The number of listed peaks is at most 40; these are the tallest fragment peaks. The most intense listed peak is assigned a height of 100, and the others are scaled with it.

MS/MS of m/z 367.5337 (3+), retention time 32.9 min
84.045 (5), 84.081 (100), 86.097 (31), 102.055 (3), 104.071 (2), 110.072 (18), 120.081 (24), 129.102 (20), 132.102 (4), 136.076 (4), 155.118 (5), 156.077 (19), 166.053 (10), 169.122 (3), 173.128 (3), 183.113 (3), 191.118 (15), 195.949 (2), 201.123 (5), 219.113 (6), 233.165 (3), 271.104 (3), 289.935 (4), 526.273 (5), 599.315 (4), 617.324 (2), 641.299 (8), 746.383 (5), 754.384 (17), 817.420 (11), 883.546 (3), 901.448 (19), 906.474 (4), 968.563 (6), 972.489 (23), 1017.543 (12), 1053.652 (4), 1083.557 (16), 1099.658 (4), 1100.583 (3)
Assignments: y1 = 156.077; y2 = 271.104; y4 = 526.273; y5 = 641.299; y6 = 754.384; y7 = 901.448; y8 = 972.489; b2-NH3 = 183.113; precursor = 1100.583; immonium K-NH3 = 84.081; immonium L/I = 86.097; immonium H = 110.072; immonium F = 120.081
Proposed peptide: KAFLDRVDH
Confidence: 0.99
Mods: none | Chemical formula: C49H77N15O14 | Error: +1.7 ppm | Share of listed intensity explained: 62% | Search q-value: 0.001 | Protein: Craniofacial development protein 1 (CFDP1, Q9UEE9) | Species: Homo sapiens | Neutral mass: 1099.579 Da

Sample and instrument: Species listed for the study: Homo sapiens and Human immunodeficiency virus 1. The samples were not digested with a protease. The spectra were recorded on Q Exactive HF.